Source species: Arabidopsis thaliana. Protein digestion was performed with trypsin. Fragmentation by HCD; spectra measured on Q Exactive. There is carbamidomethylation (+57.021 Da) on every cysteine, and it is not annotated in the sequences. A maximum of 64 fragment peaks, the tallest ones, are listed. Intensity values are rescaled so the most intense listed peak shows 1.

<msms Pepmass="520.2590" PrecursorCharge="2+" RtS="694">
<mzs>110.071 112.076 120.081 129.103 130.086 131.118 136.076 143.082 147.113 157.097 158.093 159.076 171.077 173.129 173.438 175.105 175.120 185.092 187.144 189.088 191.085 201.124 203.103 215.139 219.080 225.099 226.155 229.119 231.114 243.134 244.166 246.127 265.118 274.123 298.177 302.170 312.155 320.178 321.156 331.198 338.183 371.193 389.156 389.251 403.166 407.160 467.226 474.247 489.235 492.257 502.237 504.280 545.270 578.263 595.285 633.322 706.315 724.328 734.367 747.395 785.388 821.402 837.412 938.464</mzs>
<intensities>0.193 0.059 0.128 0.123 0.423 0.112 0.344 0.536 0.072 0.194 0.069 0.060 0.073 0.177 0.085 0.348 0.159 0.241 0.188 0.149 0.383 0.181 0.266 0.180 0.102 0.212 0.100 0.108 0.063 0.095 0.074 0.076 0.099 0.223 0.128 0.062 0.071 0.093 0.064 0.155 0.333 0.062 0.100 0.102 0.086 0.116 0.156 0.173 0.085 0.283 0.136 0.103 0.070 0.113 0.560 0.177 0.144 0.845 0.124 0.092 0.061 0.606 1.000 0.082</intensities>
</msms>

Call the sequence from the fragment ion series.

The precursor at m/z 520.2590 with charge 2+ has a neutral mass of 1038.503 Da.

y fragments, read from the C-terminus, starting with one water and one proton (19.018):
y1 175.120: +156.102 = R
y2 338.183: +163.063 = Y
y3 467.226: +129.043 = E
y4 595.285: +128.059 = Q
y5 724.328: +129.043 = E
y6 837.412: +113.084 = L/I
y7 938.464: +101.052 = T
Remainder from the last y ion to MH+: 101.05 = T

TTLEQEYR, calculated mass 1038.498 Da, is the peptide that was matched. Note that the steps do not separate L from I.

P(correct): 0.99
Peaks accounted for: 136.076: Y immonium, 158.093: y1-NH3, 175.105: a2, 175.120: y1, 185.092: b2-H2O, 187.144: internal TL-CO, 203.103: b2, 215.139: internal TL, 243.134: internal LE, 298.177: b3-H2O, 321.156: y2-NH3, 338.183: y2, 371.193: internal LEQ, 467.226: y3, 578.263: y4-NH3, 595.285: y4, 706.315: y5-H2O, 724.328: y5, 837.412: y6, 938.464: y7